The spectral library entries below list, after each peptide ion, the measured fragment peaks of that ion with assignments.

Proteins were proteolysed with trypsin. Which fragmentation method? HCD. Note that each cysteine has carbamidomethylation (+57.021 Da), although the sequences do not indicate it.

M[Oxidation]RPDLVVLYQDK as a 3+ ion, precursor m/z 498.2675
629.308 (100) b5 / 516.224 (76) b4 / 728.376 (66) b6 / 553.263 (59) y4 / 666.345 (48) y5
765.414 (40) y6 / 452.226 (29) b4-64 / 373.171 (25) y3-17 / 262.140 (23) y2 / 827.443 (19) b7
664.382 (18) b6-64 / 390.199 (17) y3 / 565.310 (16) b5-64 / 372.188 (14) y3-18 / 700.382 (13) a6
185.165 (11) int LV-28 / 292.129 (10) int YQ / 213.160 (10) int LV / 407.155 (9) int YQD / 171.150 (8) int VV-28
249.160 (8) int LY-28 / 301.161 (7) / 244.093 (7) int QD / 201.123 (7) / 147.113 (7) y1
591.804 (6) / 646.839 (6) / 173.129 (6) / 799.447 (6) a7 / 181.097 (6)
277.155 (5) int LY / 637.338 (5) / 763.448 (5) b7-64 / 968.371 (5) / 1182.601 (4)
636.386 (4) / 226.082 (3) / 199.144 (2) int VV / 601.315 (2) a5 / 867.323 (2)
175.119 (2) / 735.451 (2) / 223.119 (2) / 251.151 (2) / 522.301 (2)
304.144 (2) b2 / 830.423 (2) / 315.159 (2) b5^2 / 354.178 (2) / 824.377 (2)
748.378 (2) / 213.086 (2) int PD / 351.196 (2) / 1045.511 (2) / 258.615 (2) b4^2
219.113 (2) / 660.334 (2) / 187.145 (2) / 520.241 (2) int LYQD / 226.119 (2)
350.221 (2) / 350.695 (2) / 865.494 (2) / 538.289 (2) y9-17^2
Confidence: very high, 99%

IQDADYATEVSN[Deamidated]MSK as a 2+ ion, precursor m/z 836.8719
1431.587 (100) y13 / 567.246 (87) y5 / 896.404 (70) y8 / 967.443 (69) y9 / 1316.573 (43) y12
1130.509 (42) y10 / 1245.519 (41) y11 / 242.150 (40) b2 / 357.178 (33) b3 / 234.145 (30) y2
480.213 (29) y4 / 966.435 (29) / 302.097 (25) int DAD / 244.091 (25) int QD / 795.357 (25) y7
1381.063 (24) / 666.313 (23) y6 / 689.500 (22) / 147.112 (22) y1 / 1084.736 (22)
365.185 (22) y3 / 772.341 (22) / 225.124 (21) b2-17 / 713.818 (20) / 633.273 (18)
143.117 (18) / 173.092 (14) int AT / 218.061 (14) / 171.493 (12)
Confidence: very high, 99%